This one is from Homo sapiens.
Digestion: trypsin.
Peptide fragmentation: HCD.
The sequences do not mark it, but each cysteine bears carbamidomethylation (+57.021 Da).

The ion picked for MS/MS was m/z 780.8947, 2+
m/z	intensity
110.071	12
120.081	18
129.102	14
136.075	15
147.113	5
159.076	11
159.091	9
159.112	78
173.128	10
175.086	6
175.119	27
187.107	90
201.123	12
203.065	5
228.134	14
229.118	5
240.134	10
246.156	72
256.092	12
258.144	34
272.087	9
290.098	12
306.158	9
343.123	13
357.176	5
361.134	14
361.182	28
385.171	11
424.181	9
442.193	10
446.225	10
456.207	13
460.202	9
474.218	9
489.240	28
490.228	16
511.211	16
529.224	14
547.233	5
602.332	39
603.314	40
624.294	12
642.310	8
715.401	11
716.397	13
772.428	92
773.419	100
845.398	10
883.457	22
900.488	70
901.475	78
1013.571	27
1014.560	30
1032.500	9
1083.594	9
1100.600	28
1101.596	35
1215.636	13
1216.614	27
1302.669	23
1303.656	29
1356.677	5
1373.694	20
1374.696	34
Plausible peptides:
1. SVASDSLQGLLQ(+0.98)DAR | 85%
2. SVASDSLQ(+0.98)GLLQDAR | 15%
Localization is not certain.
Formula: C64H109N19O26 | Monoisotopic mass: 1559.7791 Da | Explained intensity: 61% | Backbone bonds with an ion: 13 of 14 | Source protein: ATP-dependent RNA helicase homolog DQX1 (DQX1, Q8TE96) | Precursor neutral mass: 1559.775 Da | Order not shown by the fragments: S1-V2
Annotation for the first candidate:
110.071	12	?
120.081	18	?
129.102	14	?
136.075	15	?
147.113	5	?
159.076	11	int(AS)
159.091	9	?
159.112	78	a2
173.128	10	int(SL-CO)
175.086	6	?
175.119	27	y1
187.107	90	b2
201.123	12	int(SL)
203.065	5	int(SD)
228.134	14	?
229.118	5	?
240.134	10	b3-H2O
246.156	72	y2
256.092	12	?
258.144	34	b3
272.087	9	int(SDS-H2O)
290.098	12	int(SDS)
306.158	9	?
343.123	13	?
357.176	5	?
361.134	14	int(ASDS)
361.182	28	y3
385.171	11	?
424.181	9	?
442.193	10	b5-H2O
446.225	10	?
456.207	13	?
460.202	9	b5
474.218	9	?
489.240	28	?
490.228	16	y4
511.211	16	?
529.224	14	b6-H2O
547.233	5	b6
602.332	39	?
603.314	40	y5
624.294	12	?
642.310	8	b7-H2O
715.401	11	?
716.397	13	y6
772.428	92	?
773.419	100	y7
845.398	10	b9
883.457	22	y8-H2O
900.488	70	?
901.475	78	y8
1013.571	27	?
1014.560	30	y9
1032.500	9	?
1083.594	9	y10-H2O
1100.600	28	?
1101.596	35	y10
1215.636	13	?
1216.614	27	y11
1302.669	23	?
1303.656	29	y12
1356.677	5	y13-H2O
1373.694	20	?
1374.696	34	y13